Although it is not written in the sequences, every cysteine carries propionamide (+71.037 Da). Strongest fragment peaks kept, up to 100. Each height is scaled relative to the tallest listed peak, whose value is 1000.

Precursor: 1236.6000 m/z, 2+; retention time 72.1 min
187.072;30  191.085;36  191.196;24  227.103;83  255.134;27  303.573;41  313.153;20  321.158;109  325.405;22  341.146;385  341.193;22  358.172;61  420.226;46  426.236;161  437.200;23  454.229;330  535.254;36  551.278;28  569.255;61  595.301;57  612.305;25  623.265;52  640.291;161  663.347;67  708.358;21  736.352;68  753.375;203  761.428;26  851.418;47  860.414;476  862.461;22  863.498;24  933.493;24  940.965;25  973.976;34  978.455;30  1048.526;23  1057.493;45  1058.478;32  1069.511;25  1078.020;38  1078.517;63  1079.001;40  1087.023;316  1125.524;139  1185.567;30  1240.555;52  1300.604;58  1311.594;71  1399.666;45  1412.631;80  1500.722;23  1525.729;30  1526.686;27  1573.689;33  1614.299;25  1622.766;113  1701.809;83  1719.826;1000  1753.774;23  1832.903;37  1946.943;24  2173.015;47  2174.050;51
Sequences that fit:
* DAIPENLPPLTADFAEDKDVCK	near certain, 99%
Mods: only the fixed ones | Formula: C108H170N26O38S | Monoisotopic mass: 2471.1890 Da | Error: -1.4 ppm | Matched intensity: 76% | Bonds covered: 15 of 21 | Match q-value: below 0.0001 | Protein: Albumin (ALB, P02769) | Residues: 319-340 | Species: Bos taurus | Neutral mass: 2471.185 Da | Residues the ladder does not order: D1-A2, P4-E5, P9-L10, A15-D17, C21-K22
Ions assigned:
* 1719.826 = y15
* 860.414 = y15++
* 341.146 = internal PEN
* 454.229 = internal IPEN
* 1087.023 = y19++
* 753.375 = b7
* 640.291 = b6
* 1125.524 = y9
* 1622.766 = y14
* 321.158 = y2
* 1701.809 = y15-H2O
* 227.103 = internal PE
* 1412.631 = y12
* 1311.594 = y11
* 736.352 = b7-NH3
* 663.347 = y5
* 1078.517 = y19-NH3++
* 1240.555 = y10
* 623.265 = b6-NH3
* 420.226 = y3
* 1078.020 = y19-H2O++
* 1832.903 = y16
* 535.254 = y4
* 973.976 = y17++
* 978.455 = y8
* 187.072 = b2
* 551.278 = internal PENLP
* 1946.943 = y17

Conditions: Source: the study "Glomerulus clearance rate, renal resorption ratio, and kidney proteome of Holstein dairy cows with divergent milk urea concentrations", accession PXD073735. Material from Bos taurus was analysed. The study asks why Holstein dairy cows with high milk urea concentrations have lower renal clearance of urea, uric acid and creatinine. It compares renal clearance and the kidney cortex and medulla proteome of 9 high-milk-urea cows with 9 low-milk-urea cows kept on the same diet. The sample: strain: German Holstein; material: kidney cortex and medulla; medium: total mixed ration, 15% crude protein. Digestion: trypsin. Tandem mass spectra were obtained on Q Exactive HF.